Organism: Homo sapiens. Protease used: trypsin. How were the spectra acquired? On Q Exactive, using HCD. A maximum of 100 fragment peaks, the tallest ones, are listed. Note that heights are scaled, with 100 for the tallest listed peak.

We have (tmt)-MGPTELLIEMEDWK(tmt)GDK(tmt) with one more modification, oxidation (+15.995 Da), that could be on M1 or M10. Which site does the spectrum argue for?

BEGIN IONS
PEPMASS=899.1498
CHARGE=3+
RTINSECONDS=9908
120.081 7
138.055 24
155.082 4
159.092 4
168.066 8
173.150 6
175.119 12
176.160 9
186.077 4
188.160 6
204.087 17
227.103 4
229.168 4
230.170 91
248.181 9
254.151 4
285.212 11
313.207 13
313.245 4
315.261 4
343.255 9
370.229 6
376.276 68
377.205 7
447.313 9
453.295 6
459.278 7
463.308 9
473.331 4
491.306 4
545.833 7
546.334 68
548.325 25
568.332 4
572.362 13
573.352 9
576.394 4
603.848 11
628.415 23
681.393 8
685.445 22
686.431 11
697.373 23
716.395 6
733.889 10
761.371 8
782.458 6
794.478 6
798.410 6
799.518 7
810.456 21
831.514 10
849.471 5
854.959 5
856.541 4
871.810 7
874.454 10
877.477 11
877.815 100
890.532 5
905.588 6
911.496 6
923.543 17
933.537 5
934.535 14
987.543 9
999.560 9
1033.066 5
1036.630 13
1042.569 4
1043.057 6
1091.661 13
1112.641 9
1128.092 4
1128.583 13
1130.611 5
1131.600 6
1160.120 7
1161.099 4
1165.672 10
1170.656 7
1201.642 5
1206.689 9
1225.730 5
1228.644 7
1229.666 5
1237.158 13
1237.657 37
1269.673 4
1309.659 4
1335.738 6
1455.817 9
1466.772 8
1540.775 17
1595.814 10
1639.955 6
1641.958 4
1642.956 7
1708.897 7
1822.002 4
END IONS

Site: M1. Peptide: (tmt)-M(ox)GPTELLIEMEDWK(tmt)GDK(tmt). Take y8++ at 733.889, b6 at 874.454 and y9 at 1595.814: this evidence fits M1 and not M10.

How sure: very strong
Identified fragments: 376.276 y1, 491.306 y2, 548.325 y3, 905.588 y4, 453.295 y4++, 1091.661 y5, 546.334 y5++, 1206.689 y6, 603.848 y6++, 1335.738 y7, 1466.772 y8, 733.889 y8++, 1595.814 y9, 798.410 y9++, 1708.897 y10, 854.959 y10++, 911.496 y11++, 1131.600 y15++, 1160.120 y16++, 377.205 b1, 761.371 b5, 874.454 b6, 987.543 b7, 1229.666 b9, 370.229 b2-CH4SO, 568.332 b4-CH4SO, 697.373 b5-CH4SO, 810.456 b6-CH4SO, 923.543 b7-CH4SO, 1036.630 b8-CH4SO, 1165.672 b9-CH4SO, 1540.775 b12-CH4SO, 877.815 parent-CH4SO+++, 716.395 int DWK(tmt)G, 159.092 imm W, 230.170 intact tag